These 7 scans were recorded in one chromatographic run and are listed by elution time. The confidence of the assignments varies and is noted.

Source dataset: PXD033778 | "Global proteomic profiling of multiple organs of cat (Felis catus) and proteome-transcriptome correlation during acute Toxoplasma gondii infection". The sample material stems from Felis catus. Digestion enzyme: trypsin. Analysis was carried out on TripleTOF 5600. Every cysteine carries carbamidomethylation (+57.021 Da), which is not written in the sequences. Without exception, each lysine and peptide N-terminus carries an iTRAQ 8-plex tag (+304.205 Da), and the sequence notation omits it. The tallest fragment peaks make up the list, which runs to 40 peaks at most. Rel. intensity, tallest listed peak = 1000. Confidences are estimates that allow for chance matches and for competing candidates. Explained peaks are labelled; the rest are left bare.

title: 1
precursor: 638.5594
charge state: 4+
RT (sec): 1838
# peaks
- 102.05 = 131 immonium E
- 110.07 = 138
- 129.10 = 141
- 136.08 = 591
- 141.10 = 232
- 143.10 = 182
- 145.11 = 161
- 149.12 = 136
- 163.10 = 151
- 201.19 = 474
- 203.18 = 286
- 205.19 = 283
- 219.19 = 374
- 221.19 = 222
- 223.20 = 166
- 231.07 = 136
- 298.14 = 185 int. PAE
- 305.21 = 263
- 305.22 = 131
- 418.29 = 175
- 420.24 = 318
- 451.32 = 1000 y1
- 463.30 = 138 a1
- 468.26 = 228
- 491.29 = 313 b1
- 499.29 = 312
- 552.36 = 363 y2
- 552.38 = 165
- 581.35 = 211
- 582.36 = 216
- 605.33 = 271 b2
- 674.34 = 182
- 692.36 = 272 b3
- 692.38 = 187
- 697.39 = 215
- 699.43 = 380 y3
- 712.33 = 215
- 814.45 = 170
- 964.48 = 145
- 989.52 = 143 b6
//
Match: WNSPAEEGSSDCEVFTK
Confidence in the match: good
Modified residues: only the fixed ones
Calculated mass: 2550.2158 Da
Cleavages seen: 7 of 16
Precursor neutral mass: 2550.208 Da

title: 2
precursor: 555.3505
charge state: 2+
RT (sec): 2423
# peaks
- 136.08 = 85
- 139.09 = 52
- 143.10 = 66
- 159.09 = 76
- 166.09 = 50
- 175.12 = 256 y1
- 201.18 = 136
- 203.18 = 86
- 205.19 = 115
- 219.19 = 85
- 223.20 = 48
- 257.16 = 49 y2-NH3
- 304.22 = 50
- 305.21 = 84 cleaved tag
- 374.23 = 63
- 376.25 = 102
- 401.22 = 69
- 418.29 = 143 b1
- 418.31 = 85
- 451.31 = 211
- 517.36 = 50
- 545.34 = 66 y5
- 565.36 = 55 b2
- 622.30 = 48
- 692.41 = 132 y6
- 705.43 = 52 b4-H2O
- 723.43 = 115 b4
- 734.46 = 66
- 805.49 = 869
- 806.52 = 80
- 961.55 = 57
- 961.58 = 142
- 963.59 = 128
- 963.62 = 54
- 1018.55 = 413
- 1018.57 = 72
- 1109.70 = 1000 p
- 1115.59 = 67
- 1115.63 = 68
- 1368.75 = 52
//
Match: LFASIVR
Confidence in the match: firm
Modified residues: only the fixed ones
Calculated mass: 1108.6911 Da
Cleavages seen: 4 of 6
Precursor neutral mass: 1108.686 Da

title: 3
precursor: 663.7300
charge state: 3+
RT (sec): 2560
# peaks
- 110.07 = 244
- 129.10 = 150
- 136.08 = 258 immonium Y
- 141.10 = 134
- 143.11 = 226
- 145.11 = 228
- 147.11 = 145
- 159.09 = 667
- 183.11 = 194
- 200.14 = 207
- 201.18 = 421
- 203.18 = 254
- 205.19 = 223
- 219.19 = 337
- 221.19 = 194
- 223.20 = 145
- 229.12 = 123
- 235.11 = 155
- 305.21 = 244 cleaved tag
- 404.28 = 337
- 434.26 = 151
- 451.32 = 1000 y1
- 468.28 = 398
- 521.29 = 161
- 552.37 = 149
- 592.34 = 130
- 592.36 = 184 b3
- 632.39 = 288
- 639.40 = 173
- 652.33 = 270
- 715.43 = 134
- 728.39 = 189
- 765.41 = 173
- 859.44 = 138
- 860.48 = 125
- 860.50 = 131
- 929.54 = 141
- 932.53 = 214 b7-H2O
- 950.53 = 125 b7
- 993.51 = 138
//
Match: STVVSTAVALAAYK
Confidence in the match: tentative
Precursor neutral mass: 1988.168 Da

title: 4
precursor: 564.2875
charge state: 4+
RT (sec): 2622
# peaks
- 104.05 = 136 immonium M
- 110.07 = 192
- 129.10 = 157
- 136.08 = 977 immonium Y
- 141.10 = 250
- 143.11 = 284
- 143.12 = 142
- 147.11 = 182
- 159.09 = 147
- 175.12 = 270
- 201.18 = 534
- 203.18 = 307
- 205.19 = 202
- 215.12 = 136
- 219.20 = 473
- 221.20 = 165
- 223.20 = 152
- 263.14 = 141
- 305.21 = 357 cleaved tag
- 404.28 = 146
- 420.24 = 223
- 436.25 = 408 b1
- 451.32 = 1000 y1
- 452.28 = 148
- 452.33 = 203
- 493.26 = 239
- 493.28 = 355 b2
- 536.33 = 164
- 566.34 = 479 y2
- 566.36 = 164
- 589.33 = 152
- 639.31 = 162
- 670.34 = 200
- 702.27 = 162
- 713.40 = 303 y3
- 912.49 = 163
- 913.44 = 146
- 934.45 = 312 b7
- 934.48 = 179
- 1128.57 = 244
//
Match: MGAPESGMAEYLFDK
Confidence in the match: good
Modified residues: only the fixed ones
Calculated mass: 2253.1271 Da
Cleavages seen: 6 of 14
Precursor neutral mass: 2253.121 Da

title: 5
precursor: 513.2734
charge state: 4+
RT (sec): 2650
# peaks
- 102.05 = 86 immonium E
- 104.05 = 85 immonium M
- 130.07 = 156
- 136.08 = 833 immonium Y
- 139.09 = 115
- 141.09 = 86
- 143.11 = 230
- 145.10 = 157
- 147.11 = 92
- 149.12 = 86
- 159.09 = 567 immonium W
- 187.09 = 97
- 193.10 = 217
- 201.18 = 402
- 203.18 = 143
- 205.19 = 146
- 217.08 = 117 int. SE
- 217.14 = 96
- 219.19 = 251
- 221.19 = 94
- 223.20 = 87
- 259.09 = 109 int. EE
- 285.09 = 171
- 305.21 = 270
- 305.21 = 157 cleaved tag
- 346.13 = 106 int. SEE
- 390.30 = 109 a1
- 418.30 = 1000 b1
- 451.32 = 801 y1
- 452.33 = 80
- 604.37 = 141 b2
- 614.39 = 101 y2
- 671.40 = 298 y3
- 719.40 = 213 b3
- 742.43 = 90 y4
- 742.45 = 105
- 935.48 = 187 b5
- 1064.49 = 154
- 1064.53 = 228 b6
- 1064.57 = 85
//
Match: IWDSEEMLAGYK
Confidence in the match: firm
Modified residues: only the fixed ones
Calculated mass: 2049.0702 Da
Cleavages seen: 9 of 11
Precursor neutral mass: 2049.064 Da

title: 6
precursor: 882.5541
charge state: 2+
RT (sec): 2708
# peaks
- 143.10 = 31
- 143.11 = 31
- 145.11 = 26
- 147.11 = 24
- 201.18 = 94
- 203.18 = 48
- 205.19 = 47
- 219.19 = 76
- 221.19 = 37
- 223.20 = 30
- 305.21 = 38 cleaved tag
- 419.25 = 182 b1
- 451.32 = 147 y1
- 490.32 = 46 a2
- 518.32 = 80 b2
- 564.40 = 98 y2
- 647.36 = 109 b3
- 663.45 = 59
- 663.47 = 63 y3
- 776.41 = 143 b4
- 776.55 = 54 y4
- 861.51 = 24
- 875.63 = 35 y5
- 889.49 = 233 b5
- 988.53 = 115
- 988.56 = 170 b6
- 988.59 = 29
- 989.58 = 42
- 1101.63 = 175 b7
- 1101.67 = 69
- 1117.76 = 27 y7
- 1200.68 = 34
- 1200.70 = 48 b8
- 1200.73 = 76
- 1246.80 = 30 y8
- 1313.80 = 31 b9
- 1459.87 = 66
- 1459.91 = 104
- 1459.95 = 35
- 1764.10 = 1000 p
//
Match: NVEELVIVLK
Confidence in the match: firm
Modified residues: only the fixed ones
Calculated mass: 1763.1018 Da
Cleavages seen: 9 of 9
Precursor neutral mass: 1763.094 Da

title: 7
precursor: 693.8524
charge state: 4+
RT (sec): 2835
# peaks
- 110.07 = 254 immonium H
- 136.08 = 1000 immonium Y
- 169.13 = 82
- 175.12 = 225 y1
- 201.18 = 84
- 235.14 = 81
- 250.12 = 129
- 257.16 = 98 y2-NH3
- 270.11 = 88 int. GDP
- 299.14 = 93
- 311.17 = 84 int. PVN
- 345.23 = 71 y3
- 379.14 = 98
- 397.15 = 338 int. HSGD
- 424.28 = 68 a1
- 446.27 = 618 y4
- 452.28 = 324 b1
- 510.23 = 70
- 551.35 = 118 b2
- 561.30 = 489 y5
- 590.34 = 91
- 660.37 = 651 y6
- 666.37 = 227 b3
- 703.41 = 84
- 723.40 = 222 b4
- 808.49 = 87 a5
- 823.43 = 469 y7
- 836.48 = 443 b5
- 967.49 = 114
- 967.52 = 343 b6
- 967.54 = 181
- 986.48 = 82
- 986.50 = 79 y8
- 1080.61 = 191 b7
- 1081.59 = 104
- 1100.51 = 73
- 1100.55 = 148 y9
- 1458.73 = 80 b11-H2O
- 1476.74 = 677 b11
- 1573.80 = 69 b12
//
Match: FVDGLMIHSGDPVNYYVDTAVR
Confidence in the match: firm
Modified residues: only the fixed ones
Calculated mass: 2771.3896 Da
Cleavages seen: 17 of 21
Precursor neutral mass: 2771.380 Da